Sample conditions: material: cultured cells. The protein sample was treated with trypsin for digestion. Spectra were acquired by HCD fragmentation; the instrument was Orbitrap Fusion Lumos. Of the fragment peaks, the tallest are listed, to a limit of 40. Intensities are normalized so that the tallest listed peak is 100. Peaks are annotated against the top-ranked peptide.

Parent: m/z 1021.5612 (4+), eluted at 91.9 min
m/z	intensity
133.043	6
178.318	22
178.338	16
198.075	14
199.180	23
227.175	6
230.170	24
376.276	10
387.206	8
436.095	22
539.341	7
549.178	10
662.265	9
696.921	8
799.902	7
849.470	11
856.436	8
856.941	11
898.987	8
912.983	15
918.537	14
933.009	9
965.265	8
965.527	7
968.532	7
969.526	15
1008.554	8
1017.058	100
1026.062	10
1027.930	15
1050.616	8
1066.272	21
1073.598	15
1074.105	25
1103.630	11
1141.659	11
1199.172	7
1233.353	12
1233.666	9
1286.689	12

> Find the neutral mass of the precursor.
4082.216 Da, i.e. (m/z − 1.00728) × 4.

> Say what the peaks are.
C(cam) immonium 133.043, a2 199.180, b2 227.175, tag ion 230.170, y1 376.276, b3 387.206, C(+57.02)C(+57.02)D internal 436.095, y2 539.341, IC(+57.02)C(+57.02)D internal 549.178, b5 662.265, y7++ 696.921, y4 849.470, b13++ 912.983, y18+++ 918.537, y12++ 933.009, y13++ 968.532, b14++ 969.526, y14-NH3++ 1008.554, y14++ 1017.058, b15++ 1026.062, y15++ 1073.598, y15++ 13C 1074.105, y23+++ 1103.630

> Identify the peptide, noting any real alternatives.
{"LIC(+57.02)C(+57.02)DILDVLDK(+229.16)HLIPAANTGESK(+229.16)VFYYK(+229.16)": "high"}

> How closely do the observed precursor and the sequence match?
Theory gives m/z 1021.5621; the error is then -0.9 ppm.

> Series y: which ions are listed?
y1, y2, y4, y7, y12, y13, y14, y15, y18 and y23.